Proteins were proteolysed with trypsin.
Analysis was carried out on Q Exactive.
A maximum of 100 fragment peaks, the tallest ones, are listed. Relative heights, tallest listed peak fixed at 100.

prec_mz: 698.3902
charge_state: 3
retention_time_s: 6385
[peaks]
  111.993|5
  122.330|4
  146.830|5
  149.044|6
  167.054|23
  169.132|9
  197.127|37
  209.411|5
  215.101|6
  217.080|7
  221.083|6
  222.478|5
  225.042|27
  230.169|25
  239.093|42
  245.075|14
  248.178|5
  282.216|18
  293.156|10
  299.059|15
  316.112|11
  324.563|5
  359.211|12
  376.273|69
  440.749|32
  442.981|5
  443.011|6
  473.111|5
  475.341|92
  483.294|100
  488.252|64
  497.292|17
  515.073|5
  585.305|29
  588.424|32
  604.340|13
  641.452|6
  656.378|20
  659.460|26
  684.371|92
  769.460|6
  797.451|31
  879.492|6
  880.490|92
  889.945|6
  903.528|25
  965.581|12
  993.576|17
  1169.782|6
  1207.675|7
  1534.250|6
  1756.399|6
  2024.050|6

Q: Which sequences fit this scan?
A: [TMT6plex]-EEPVLT[Phospho]LVDEAIVK[TMT6plex]
Estimated confidence: 0.99

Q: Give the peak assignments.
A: int PV-CO = 169.13; int PV = 197.13; int VD = 215.10; int DE-CO = 217.08; cleaved tag = 230.17; int DE = 245.08; int DEA = 316.11; b1 = 359.21; y1 = 376.27; y2 = 475.34; b2 = 488.25; b3 = 585.31; y3 = 588.42; y4-H2O = 641.45; a4 = 656.38; y4 = 659.46; b4 = 684.37; a5 = 769.46; b5 = 797.45; b6-H3PO4 = 880.49; y6 = 903.53; b7-H3PO4 = 993.58; b9-H3PO4 = 1207.68

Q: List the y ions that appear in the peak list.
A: y1, y2, y3, y4 and y6.